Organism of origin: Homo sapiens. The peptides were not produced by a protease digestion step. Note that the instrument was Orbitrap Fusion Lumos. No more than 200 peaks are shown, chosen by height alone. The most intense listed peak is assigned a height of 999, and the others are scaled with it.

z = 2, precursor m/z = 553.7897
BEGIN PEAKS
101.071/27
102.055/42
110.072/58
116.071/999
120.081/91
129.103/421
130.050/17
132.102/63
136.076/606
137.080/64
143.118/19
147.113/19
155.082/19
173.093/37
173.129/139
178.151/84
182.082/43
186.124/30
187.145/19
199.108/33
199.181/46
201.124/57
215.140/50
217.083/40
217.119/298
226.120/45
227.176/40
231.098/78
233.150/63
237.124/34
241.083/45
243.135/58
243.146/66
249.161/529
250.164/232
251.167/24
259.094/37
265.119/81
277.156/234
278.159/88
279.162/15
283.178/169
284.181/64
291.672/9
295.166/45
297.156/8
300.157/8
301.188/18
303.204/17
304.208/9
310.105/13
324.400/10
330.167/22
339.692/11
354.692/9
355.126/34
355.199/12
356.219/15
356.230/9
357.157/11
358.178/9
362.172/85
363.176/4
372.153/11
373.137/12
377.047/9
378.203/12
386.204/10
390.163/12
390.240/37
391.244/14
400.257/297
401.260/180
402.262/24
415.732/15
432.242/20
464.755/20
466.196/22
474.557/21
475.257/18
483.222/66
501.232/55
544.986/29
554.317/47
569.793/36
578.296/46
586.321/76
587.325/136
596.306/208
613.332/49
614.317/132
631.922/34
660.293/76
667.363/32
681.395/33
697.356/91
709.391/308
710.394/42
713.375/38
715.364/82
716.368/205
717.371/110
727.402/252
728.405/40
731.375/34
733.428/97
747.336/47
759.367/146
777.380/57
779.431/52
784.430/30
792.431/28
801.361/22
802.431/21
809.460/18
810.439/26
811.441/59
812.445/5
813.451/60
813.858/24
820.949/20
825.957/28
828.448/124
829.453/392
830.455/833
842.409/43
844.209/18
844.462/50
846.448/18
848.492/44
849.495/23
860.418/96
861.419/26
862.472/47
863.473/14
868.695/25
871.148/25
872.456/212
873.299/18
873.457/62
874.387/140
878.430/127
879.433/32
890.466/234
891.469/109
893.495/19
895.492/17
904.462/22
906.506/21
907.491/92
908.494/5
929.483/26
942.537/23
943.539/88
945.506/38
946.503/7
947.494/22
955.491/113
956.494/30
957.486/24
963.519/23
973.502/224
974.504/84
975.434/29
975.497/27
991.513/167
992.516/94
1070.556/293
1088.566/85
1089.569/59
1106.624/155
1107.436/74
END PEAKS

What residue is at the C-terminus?
Proline, P.

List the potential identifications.
EENKLIYTP (very strong)

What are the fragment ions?
m/z 116.071: y1+
m/z 136.076: Imm-Y
m/z 709.391: b6-H2O+
m/z 217.119: y2+
m/z 727.402: b6+
m/z 890.466: b7+
m/z 973.502: b8-H2O+
m/z 872.456: b7-H2O+
m/z 596.306: b5-H2O+
m/z 991.513: b8+
m/z 614.317: b5+
m/z 891.469: b7+ isotope
m/z 992.516: b8+ isotope
m/z 362.172: y3-H2O+
m/z 974.504: b8-H2O+ isotope
m/z 231.098: a2+
m/z 483.222: b4-H2O+
m/z 137.080: Imm-Y isotope
m/z 873.457: b7-H2O+ isotope
m/z 501.232: b4+
m/z 862.472: a7+
m/z 241.083: b2-H2O+
m/z 848.492: y7+
m/z 710.394: b6-H2O+ isotope
m/z 102.055: a1+
m/z 728.405: b6+ isotope
m/z 259.094: b2+
m/z 355.126: b3-H2O+
m/z 199.108: y2-H2O+
m/z 963.519: a8+
m/z 849.495: y7+ isotope
m/z 475.257: y4-H2O+
m/z 863.473: a7+ isotope
m/z 373.137: b3+
m/z 378.203: int(IYT)
m/z 355.199: b6-H2O++
m/z 356.230: int(NKL)
m/z 363.176: y3-H2O+ isotope
Looks chimeric with: YILEGEPGKV/2 at m/z 552.80, with b2+ 277.156, y3+ 303.204, b3+ 390.240, y4+ 400.257, y6+ 586.321, y7+ 715.364, y8+ 828.448